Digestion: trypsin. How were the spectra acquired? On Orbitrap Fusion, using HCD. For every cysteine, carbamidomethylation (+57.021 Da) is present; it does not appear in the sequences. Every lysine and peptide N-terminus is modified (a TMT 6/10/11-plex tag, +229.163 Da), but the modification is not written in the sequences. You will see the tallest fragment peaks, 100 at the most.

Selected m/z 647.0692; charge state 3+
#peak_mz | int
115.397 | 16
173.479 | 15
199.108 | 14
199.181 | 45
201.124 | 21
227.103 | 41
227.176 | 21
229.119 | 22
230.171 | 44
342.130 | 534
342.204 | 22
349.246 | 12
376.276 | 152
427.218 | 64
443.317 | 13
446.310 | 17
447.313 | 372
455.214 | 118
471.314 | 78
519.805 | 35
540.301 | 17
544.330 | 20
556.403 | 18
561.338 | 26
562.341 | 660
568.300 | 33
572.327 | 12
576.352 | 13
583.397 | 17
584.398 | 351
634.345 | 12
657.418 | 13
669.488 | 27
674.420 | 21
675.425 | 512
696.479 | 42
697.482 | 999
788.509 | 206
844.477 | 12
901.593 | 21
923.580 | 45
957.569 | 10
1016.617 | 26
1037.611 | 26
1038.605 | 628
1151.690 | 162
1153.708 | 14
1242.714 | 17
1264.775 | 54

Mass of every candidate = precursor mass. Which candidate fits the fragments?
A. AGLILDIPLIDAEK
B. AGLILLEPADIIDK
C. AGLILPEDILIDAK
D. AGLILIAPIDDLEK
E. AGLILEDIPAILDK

C: AGLILPEDILIDAK. The matched b and y ions number 6 for A, 5 for B, 15 for C, 5 for D and 7 for E.

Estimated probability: 0.99
Peak annotations: int(PE-CO) (199.11), int(LI-CO) (199.18), int(DI-CO) (201.12), int(PE) (227.10), int(LI) (227.18), int(DI) (229.12), cleaved tag (230.17), int(PED) (342.13), int(DIL) (342.20), y1 (376.28), a3 (443.32), y2 (447.31), int(LPED) (455.21), b3 (471.31), y3-H2O (544.33), a4 (556.40), y3 (562.34), int(PEDIL) (568.30), b4 (584.40), y4-H2O (657.42), a5 (669.49), y4 (675.43), b5 (697.48), y5 (788.51), y6 (901.59), b7 (923.58), y7 (1016.62), b8 (1038.61), b9 (1151.69), y9 (1242.71), b10 (1264.78)